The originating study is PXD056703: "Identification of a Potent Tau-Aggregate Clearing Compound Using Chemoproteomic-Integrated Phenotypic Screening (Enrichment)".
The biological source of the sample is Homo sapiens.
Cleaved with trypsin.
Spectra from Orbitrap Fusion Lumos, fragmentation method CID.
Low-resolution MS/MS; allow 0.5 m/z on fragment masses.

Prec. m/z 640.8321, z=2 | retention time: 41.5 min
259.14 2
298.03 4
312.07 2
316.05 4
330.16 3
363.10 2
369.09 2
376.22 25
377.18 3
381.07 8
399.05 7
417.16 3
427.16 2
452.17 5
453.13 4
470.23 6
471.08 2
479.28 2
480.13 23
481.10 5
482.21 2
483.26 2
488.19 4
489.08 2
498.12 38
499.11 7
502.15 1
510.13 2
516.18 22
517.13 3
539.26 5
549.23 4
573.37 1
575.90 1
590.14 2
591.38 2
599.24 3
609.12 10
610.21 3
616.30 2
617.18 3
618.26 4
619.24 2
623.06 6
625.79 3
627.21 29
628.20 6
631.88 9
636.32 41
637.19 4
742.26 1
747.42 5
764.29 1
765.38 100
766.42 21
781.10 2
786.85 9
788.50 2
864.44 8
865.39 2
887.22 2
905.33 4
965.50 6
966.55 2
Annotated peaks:
y1: 376.22
y2: 539.26
y3: 636.32
y4: 765.38
y5: 864.44
y6: 965.50
b3: 316.05
b4: 417.16
b5: 516.18
b7: 742.26
b8: 905.33
y3-H2O: 618.26
y4-H2O: 747.42
b3-H2O: 298.03
b4-H2O: 399.05
b5-H2O: 498.12
b6-H2O: 627.21
a5: 488.19
precursor-H2O^2: 631.88
y1 13C: 377.18
b5-H2O 13C: 499.11
b5 13C: 517.13
b6-H2O 13C: 628.20
y3 13C: 637.19
y4 13C: 766.42
y5 13C: 865.39
y6 13C: 966.55
Interpretation: EGETVEPYK[TMT6plex] (99%)
Modified residues: a TMT 6/10/11-plex tag on K9; Error: -0.2 ppm; Explained intensity: 74%; Bonds covered: 6 of 8; Protein match: ATP-dependent RNA helicase A (DHX9, Q08211); Residues: 267-275; Species: Homo sapiens; Measured neutral mass: 1279.650 Da; Order not fixed by the main ion series: E1-E3